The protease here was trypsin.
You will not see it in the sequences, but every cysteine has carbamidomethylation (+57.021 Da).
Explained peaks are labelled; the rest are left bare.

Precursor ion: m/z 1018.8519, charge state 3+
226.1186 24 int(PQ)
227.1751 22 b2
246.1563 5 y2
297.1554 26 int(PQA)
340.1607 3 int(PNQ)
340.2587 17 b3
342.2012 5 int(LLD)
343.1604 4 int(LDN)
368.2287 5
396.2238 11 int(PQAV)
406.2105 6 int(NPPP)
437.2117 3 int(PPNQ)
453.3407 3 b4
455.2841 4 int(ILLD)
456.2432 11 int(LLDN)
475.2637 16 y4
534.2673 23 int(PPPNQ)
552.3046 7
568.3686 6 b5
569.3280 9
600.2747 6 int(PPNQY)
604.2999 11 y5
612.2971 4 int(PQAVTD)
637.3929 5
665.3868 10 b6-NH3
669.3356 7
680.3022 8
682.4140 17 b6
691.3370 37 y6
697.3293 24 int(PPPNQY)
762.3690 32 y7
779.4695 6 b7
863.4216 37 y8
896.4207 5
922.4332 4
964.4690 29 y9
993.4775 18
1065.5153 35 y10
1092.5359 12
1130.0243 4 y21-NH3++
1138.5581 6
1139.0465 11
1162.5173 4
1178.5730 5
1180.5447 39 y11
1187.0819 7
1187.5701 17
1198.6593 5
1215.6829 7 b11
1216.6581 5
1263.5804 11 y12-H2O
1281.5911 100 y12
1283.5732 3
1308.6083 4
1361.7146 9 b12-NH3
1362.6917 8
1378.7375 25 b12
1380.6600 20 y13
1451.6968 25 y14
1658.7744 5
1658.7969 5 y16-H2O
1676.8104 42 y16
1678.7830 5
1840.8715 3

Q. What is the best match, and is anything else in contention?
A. IILLDNPPPNQYPQAVTDTTTASETQAR
Estimated confidence: 99%